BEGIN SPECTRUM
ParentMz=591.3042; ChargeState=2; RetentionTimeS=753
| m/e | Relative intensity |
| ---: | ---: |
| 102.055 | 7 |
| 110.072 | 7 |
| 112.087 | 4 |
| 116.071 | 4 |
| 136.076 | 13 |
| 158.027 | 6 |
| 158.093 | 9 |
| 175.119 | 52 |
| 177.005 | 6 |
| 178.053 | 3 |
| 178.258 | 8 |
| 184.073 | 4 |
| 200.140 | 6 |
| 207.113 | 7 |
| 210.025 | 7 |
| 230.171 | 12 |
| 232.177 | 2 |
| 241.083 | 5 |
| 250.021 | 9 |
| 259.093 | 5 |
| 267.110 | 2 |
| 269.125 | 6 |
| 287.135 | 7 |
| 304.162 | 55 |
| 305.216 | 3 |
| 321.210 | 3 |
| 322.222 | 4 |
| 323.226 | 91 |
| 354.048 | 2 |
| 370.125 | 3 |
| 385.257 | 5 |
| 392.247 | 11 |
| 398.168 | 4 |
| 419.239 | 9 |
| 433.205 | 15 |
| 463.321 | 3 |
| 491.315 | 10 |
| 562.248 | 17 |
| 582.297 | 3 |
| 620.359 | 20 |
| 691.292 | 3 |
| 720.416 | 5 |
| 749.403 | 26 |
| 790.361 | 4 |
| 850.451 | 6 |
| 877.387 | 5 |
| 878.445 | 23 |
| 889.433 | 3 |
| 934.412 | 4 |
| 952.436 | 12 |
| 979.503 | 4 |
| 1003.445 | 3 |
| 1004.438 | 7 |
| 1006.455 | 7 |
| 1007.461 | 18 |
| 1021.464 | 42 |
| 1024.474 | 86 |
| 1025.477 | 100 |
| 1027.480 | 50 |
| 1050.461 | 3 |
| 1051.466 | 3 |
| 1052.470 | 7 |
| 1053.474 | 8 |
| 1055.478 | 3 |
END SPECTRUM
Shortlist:
1. (+304.21)-SVEEEER - 99%
Monoisotopic mass: 1180.5896 Da
Mass error: +3.6 ppm
Bonds covered: 6 of 6
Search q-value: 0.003
Protein: Ribosome-binding protein 1 (Rrbp1, Q99PL5)
Location: 1347-1353
Organism: Mus musculus
Peak annotations:
- y1+, 175.119
- y2+, 304.162
- y3+, 433.205
- y4+, 562.248
- y5+, 691.292
- y6+, 790.361
- b1+, 392.247
- b2+, 491.315
- b3+, 620.359
- b4+, 749.403
- b5+, 878.445
- y1-NH3+, 158.093
- y2-NH3+, 287.135
- a2+, 463.321
- a5+, 850.451
- parent-H2O++, 582.297
- E immonium, 102.055
- R-NH3 immonium, 112.087
- tag ion, 305.216

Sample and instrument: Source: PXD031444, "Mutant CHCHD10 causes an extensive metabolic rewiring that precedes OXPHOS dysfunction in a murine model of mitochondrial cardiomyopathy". The sample was taken from Mus musculus. Sample details: material: heart. Digestion protease: trypsin. The mass spectrometer used was Orbitrap Fusion Lumos, with HCD as the fragmentation method.